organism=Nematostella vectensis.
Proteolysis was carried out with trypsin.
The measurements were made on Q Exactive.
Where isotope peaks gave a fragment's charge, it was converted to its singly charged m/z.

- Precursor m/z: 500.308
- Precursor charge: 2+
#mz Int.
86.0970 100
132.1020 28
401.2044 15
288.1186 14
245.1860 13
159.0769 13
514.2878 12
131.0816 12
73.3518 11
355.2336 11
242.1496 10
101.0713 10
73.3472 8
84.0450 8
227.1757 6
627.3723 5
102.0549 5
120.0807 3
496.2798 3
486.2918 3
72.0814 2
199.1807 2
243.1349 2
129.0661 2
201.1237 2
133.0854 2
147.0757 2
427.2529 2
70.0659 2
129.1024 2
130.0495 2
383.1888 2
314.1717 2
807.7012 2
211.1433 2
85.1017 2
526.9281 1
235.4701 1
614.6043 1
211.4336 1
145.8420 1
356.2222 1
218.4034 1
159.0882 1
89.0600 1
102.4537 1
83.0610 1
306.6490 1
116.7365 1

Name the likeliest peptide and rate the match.
SAEILLQLL
Chance of being right: 99%

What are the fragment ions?
84.0450 is immonium E-H2O; 86.0970 is immonium L/I; 101.0713 is immonium Q; 102.0549 is immonium E; 131.0816 is a2; 132.1020 is y1; 159.0769 is b2; 227.1757 is y2-H2O; 242.1496 is int LQ; 243.1349 is int EI; 245.1860 is y2; 288.1186 is b3; 314.1717 is int AEI; 355.2336 is y3-H2O; 356.2222 is y3-NH3; 383.1888 is b4-H2O; 401.2044 is b4; 427.2529 is int AEIL; 486.2918 is a5; 496.2798 is b5-H2O; 514.2878 is b5; 627.3723 is b6